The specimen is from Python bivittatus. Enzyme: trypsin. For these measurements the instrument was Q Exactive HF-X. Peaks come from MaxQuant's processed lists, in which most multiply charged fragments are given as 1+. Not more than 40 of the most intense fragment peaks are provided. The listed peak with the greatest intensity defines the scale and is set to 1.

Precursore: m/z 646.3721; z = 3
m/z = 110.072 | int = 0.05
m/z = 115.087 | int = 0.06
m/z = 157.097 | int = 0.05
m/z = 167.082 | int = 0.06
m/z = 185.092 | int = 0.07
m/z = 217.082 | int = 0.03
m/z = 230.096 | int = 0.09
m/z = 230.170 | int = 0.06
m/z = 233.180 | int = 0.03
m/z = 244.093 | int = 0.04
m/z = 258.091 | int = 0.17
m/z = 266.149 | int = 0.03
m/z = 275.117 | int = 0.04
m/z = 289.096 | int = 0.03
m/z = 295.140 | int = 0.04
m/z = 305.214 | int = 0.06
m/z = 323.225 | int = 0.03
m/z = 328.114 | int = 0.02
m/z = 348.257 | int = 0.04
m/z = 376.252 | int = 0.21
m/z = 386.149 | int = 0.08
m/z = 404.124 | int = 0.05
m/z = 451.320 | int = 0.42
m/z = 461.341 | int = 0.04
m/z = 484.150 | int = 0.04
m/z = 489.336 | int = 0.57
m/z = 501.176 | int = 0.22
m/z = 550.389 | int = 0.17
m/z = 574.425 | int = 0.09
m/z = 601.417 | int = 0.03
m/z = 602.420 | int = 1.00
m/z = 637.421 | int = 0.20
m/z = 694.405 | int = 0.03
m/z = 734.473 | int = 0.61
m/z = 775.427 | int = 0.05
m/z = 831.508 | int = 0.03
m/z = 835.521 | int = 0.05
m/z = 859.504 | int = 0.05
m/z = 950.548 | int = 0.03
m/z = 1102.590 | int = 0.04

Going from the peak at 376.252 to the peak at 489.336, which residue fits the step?
The gap is 113.084, which matches leucine or isoleucine (L/I), residue mass 113.084.

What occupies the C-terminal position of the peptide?
K (lysine).

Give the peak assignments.
451.320 y1 +K(tmtpro), 550.389 y2 +V, 637.421 y3 +S, 734.473 y4 +P, 835.521 y5 +T, 950.548 y6 +D, 376.252 b1 +(tmtpro)-A, 489.336 b2 +L, 602.420 b3 +L, 859.504 b5 +PC(cam), 1102.590 b7 +QD, 348.257 a1, 461.341 a2, 574.425 a3, 831.508 a5, 157.097 internal PS-CO, 167.082 internal PS-H2O, 185.092 internal PS, 217.082 internal DT, 230.096 internal PC(cam)-CO, 244.093 internal QD, 258.091 internal PC(cam), 289.096 internal C(cam)Q, 386.149 internal PC(cam)Q, 404.124 internal C(cam)QD, 501.176 internal PC(cam)QD, 305.214 whole tag

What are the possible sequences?
(tmtpro)-ALLPC(cam)QDTPSVK(tmtpro) - very high

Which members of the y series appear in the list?
y1, y2, y3, y4, y5 and y6.